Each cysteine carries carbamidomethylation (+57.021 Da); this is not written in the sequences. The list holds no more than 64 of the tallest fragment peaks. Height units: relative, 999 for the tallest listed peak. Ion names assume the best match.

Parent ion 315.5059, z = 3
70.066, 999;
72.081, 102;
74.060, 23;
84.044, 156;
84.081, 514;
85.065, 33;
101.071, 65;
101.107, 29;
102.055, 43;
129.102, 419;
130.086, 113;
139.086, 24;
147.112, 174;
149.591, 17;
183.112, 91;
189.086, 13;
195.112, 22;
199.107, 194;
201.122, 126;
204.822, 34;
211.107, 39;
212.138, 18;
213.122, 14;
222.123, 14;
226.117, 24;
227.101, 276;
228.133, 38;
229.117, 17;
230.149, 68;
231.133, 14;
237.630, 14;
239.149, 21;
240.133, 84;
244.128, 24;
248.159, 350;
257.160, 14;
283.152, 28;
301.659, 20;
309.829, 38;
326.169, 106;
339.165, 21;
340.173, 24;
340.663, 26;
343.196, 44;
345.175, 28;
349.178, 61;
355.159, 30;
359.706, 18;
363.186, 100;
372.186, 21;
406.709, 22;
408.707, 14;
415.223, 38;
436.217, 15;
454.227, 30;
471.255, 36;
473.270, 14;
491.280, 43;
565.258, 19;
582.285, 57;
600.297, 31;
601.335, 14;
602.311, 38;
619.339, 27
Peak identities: 70.07: immonium P, 84.08: immonium K-17, 129.10: y1-18, 248.16: y2, 227.10: b2, 199.11: a2, 147.11: y1, 84.04: immonium E-18, 201.12: internal-EV-28, 130.09: y1-17, 326.17: b3, 72.08: immonium V, 363.19: y3, 230.15: y2-18, 101.07: immonium Q, 349.18: b6(2+), 102.06: immonium E, 491.28: y4, 211.11: internal-EV-18, 602.31: y5-17, 415.22: y7-18(2+), 228.13: internal-VQ, 309.83: precursor-17(3+), 471.26: internal-VQKD, 454.23: b4, 101.11: immonium K, 345.18: y3-18, 283.15: b5-17(2+), 619.34: y5, 340.66: b6-17(2+), 244.13: internal-KD, 340.17: b6-18(2+), 74.06: y1(2+), 372.19: internal-QKD, 301.66: y5-17(2+), 359.71: y6(2+), 229.12: internal-EV, 436.22: b4-18, 237.63: y4-17(2+), 231.13: y2-17, 473.27: y4-18, 257.16: internal-QK
Leading candidate: PEVQKDTK (confidence 99%)
Monoisotopic mass: 943.4975 Da | Mass error: -1.7 ppm | Explained intensity: 87% | Cleavages seen: 6 of 7 | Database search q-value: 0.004 | Protein match: Stress-70 protein, mitochondrial (Hspa9, P38647) | Residues: 131-138 | Organism: Mus musculus | Peptide ends: one end was not made by the enzyme | Residues the ladder does not order: P1-E2

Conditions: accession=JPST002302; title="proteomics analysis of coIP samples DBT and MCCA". The material is from Mus musculus. Co-immunoprecipitation proteomics from mouse hearts to examine interaction partners of BCKDH complex component DBT and of MCCA in wild type versus mitolnc-deficient mice. Specific antibody pull-downs are compared with IgG control pull-downs, with three biological replicates per group, each analysed as several runs. Experimental condition: genotype: wild type; treatment: anti-DBT antibody pull-down. Peptides were generated by digestion with trypsin. Note that the data were acquired on Q Exactive with HCD fragmentation.